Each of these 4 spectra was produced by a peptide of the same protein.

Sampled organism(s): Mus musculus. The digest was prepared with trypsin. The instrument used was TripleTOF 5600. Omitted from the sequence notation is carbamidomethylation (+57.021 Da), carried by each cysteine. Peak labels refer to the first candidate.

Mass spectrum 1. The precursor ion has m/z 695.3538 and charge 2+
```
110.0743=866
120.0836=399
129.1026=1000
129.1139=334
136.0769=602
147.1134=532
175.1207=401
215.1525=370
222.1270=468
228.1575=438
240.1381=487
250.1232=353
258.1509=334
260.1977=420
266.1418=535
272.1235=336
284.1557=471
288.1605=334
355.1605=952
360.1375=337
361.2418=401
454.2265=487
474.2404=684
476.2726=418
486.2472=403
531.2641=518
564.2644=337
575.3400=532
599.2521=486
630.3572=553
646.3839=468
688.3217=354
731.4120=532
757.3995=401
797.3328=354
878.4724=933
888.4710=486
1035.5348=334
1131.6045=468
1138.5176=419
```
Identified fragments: 147.1134 = y1+ +K | 260.1977 = y2+ +L | 361.2418 = y3+ +T | 476.2726 = y4+ +D | 575.3400 = y5+ +V | 646.3839 = y6+ +A | 888.4710 = y8+ +NQ | 1035.5348 = y9+ +F | 240.1381 = b2+ +[Gln->pyro-Glu]-QK | 355.1605 = b3+ +D | 129.1026 = y1-H2O+ | 757.3995 = y7-NH3+ | 222.1270 = b2-H2O+ | 599.2521 = b5-NH3+ | 120.0836 = imm(F)
Hits:
#1 [Gln->pyro-Glu]-QKDFNQAVDTLK (99%)

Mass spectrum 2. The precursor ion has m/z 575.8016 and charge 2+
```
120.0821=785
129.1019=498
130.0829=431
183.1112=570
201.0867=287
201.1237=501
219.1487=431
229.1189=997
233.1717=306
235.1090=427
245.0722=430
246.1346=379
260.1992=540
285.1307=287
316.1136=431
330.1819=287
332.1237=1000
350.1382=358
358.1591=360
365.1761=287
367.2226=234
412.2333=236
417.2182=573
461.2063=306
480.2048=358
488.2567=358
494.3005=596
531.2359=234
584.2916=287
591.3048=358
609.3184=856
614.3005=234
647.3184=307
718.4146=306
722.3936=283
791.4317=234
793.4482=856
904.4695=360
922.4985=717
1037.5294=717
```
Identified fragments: 260.1992 = y2+ +LK | 494.3005 = y4+ +SF | 609.3184 = y5+ +D | 793.4482 = y7+ +AL | 922.4985 = y8+ +E | 1037.5294 = y9+ +D | 229.1189 = b2+ +LD | 358.1591 = b3+ +E | 129.1019 = y1-H2O+ | 591.3048 = y5-H2O+ | 904.4695 = y8-H2O+ | 201.1237 = a2+ | 201.0867 = int(EA) | 235.1090 = int(SF) | 316.1136 = int(DEA) | 332.1237 = int(DSF-H2O) | 350.1382 = int(DSF) | 120.0821 = imm(F)
Hits:
#1 LDEALDSFLK (99%)

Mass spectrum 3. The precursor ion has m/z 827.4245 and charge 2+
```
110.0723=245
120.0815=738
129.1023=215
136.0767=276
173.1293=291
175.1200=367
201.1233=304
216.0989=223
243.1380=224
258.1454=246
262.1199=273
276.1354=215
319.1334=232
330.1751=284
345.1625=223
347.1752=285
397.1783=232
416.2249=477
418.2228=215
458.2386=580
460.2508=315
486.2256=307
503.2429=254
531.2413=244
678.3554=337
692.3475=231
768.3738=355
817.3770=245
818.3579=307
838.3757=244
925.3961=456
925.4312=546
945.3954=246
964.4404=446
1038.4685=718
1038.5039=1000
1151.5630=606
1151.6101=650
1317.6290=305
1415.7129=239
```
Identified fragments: 175.1200 = y1+ +R | 460.2508 = y4+ +IGD | 678.3554 = y6+ +FA | 838.3757 = y7+ +C | 925.4312 = y8+ +S | 1038.5039 = y9+ +L | 1151.6101 = y10+ +I | 276.1354 = b3+ +AGF | 486.2256 = b5-NH3+ | 120.0815 = imm(F)
Hits:
#1 AGFNLILSCFAIGDR (99%)

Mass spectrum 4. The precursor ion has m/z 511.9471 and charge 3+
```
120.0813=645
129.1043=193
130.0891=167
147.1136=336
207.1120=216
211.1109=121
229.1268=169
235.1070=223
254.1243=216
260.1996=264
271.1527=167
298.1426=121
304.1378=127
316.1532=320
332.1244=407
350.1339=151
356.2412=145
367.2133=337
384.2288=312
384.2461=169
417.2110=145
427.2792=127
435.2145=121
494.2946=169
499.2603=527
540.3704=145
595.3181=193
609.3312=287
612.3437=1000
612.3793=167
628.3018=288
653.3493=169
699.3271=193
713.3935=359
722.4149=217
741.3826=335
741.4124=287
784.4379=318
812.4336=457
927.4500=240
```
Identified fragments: 147.1136 = y1+ +K | 260.1996 = y2+ +L | 494.2946 = y4+ +SF | 609.3312 = y5+ +D | 722.4149 = y6+ +L | 384.2288 = b3+ +LNR | 612.3437 = b5+ +LD | 741.3826 = b6+ +E | 812.4336 = b7+ +A | 129.1043 = y1-H2O+ | 130.0891 = y1-NH3+ | 211.1109 = b2-NH3+ | 367.2133 = b3-NH3+ | 595.3181 = b5-NH3+ | 356.2412 = a3+ | 713.3935 = a6+ | 784.4379 = a7+ | 207.1120 = int(SF-CO) | 235.1070 = int(SF) | 271.1527 = int(NR) | 298.1426 = int(LDS-H2O) | 316.1532 = int(LDS) | 332.1244 = int(DSF-H2O) | 350.1339 = int(DSF) | 120.0813 = imm(F)
Hits:
#1 LNRLDEALDSFLK (99%)

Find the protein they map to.
Intraflagellar transport protein 88 homolog (Ift88, Q61371).

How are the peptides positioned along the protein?
AGFNLILSCFAIGDR (306-320), QKDFNQAVDTLK (428-439), LNRLDEALDSFLK (531-543), LDEALDSFLK (534-543).

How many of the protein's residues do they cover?
They account for 40 of the protein's 824 residues (5%).